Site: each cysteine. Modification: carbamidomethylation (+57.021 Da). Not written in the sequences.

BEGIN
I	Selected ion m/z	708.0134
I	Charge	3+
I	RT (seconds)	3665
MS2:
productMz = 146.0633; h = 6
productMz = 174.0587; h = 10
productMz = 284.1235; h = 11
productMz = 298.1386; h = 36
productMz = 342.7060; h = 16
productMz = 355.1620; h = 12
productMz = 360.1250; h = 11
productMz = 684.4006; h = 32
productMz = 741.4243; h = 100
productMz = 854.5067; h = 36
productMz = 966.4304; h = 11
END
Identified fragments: 684.40 [y6], 342.71 [y6²⁺], 741.42 [y7 +G], 854.51 [y8 +L], 174.06 [b1 +(ac)-M], 360.13 [b3 +EG], 146.06 [a1], 284.12 [int EGP], 298.14 [int PAE], 355.16 [int EGPA]
Candidate: (ac)-MEGPAEWGPEAALGPEAVLR
Estimated probability: 90%
Runners-up: n/a
Theoretical neutral mass: 2121.0201 Da
Mass error: -0.8 ppm
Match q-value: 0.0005
Protein: Ankyrin repeat domain-containing protein SOWAHC (SOWAHC, Q53LP3)
Position in protein: 1-20
Protein's organism: Homo sapiens
Precursor neutral mass: 2121.018 Da
Residues whose order the peaks leave open: E2-G3, P4-A12, P15-R20

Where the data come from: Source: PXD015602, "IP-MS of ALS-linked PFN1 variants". Sample organism: Homo sapiens. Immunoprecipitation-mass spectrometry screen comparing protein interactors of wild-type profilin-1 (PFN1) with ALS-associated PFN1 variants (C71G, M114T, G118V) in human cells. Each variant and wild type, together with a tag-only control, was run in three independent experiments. Digestion was done with trypsin. Mass spectrometer: Q Exactive. Fragmentation method: HCD.